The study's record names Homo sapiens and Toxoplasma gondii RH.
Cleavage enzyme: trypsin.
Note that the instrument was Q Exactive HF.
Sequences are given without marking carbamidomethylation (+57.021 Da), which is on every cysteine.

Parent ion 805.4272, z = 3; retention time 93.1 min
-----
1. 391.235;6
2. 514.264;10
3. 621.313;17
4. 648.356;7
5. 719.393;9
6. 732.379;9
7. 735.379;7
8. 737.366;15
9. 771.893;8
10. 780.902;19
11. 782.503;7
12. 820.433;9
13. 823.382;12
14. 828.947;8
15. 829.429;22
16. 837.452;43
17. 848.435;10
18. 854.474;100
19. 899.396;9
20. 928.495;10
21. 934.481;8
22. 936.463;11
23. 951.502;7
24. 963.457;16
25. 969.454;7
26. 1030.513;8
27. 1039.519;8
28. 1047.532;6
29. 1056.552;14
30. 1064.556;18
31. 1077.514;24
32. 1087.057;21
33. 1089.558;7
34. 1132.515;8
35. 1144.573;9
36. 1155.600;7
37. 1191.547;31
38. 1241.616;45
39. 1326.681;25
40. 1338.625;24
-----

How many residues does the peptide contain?
Residue count: 21.

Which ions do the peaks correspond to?
514.26 y4
829.43 y7
928.50 y8
1056.55 y9
1155.60 y10
1326.68 y12
732.38 y13^2+
780.90 y14^2+
1030.51 y18^2+
1087.06 y19^2+
854.47 b7
828.95 b15^2+
1039.52 y9-17
771.89 y14-18^2+
837.45 b7-17
621.31 b11-18^2+
735.38 b13-17^2+
820.43 b15-17^2+

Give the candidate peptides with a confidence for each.
QLLLDRDPHGNVQVAMIHTEK
Chance of being right: 99%
Likely co-fragmented peptide: LGVFNNDEATLETGK/2 at m/z 804.40, with y6 648.36, y7 719.39, y8 848.44, y10 1077.51, y11 1191.55, y12 1338.63